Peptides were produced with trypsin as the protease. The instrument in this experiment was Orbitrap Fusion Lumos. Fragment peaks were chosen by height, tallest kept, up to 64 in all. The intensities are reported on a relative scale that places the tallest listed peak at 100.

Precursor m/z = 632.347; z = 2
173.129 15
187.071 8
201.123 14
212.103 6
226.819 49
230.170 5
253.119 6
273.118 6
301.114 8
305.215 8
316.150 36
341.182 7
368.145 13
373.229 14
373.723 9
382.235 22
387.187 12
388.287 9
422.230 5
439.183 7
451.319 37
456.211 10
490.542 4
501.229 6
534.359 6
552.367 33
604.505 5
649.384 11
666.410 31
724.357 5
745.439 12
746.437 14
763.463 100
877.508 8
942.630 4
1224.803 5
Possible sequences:
- SLDANPNTK(+304.21) (99%)
PTMs: a TMTpro tag on K9 | Chemical formula: C47[13C]7H91N13[15N]2O19 | Calculated monoisotopic mass: 1262.6791 Da | Bond coverage: 7 of 8 | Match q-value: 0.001 | Species: Bdellovibrio bacteriovorus | Order not shown by the fragments: S1-L2
Ions assigned: a(2) (173.13), internal DA (187.07), b(2) (201.12), internal NP (212.10), internal DAN (301.11), tag ion (305.22), b(3) (316.15), y(4)-H2O++ (373.23), y(4)-NH3++ (373.72), y(4)++ (382.24), b(4) (387.19), y(1) (451.32), b(5) (501.23), y(2)-H2O (534.36), y(2) (552.37), y(3)-NH3 (649.38), y(3) (666.41), y(4)-NH3 (746.44), y(4) (763.46), y(5) (877.51)